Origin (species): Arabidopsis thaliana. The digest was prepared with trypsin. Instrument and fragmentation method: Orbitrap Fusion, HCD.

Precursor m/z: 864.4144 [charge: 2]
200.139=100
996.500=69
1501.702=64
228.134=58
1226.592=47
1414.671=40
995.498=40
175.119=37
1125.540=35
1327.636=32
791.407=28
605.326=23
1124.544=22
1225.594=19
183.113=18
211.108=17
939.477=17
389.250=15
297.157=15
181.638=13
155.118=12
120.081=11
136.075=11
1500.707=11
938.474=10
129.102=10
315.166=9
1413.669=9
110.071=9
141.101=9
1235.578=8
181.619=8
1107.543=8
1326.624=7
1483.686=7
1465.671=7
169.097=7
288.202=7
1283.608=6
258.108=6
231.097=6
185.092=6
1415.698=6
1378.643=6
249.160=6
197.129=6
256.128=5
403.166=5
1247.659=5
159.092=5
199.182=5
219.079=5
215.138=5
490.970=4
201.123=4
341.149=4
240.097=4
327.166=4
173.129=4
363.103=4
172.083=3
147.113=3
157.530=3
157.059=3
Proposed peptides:
  NLSSTTEGFWSETIR: 99%
Calculated mass: 1726.8162 Da
Explained intensity: 50%
Backbone bonds with an ion: 12 of 14
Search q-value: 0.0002
Precursor neutral mass: 1726.814 Da
Annotated peaks: 200.139 [a2], 228.134 [b2], 995.498 [y8], 175.119 [y1], 791.407 [y6], 605.326 [y5], 1124.544 [y9], 1225.594 [y10], 183.113 [internal LS-H2O], 211.108 [b2-NH3], 389.250 [y3], 297.157 [b3-H2O], 120.081 [immonium F], 1500.707 [y13], 938.474 [y7], 315.166 [b3], 1413.669 [y12], 1326.624 [y11], 1483.686 [y13-NH3], 288.202 [y2], 231.097 [internal TE], 197.129 [internal TI-H2O], 159.092 [immonium W], 215.138 [internal TI], 201.123 [internal LS], 173.129 [internal LS-CO]